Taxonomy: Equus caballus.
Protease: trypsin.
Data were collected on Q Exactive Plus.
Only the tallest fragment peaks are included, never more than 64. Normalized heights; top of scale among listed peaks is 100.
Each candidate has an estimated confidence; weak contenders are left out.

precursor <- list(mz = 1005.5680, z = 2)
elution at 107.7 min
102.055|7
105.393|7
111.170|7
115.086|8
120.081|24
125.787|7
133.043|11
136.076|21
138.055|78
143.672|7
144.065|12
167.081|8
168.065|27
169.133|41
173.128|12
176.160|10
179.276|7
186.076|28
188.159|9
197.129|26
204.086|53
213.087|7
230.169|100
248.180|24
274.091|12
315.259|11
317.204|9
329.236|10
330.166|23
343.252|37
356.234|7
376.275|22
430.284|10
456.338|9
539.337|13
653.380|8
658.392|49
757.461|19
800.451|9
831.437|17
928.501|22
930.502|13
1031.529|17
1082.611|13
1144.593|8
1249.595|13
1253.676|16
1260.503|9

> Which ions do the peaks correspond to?
- 376.275: y1 +K(tmt)
- 539.337: y2 +Y
- 653.380: y3 +N
- 800.451: y4 +F
- 928.501: y6 +GA
- 1253.676: y9 +PID
- 343.252: b1 +(tmt)-L
- 456.338: b2 +L
- 658.392: b4 +SD
- 757.461: b5 +V
- 1082.611: b8 +PID
- 315.259: a1
- 120.081: imm F
- 136.076: imm Y
- 230.169: tag ion

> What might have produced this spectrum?
(tmt)-LLSDVPIDGAFNYK(tmt)
Match confidence: secure, 99%
Also possible: none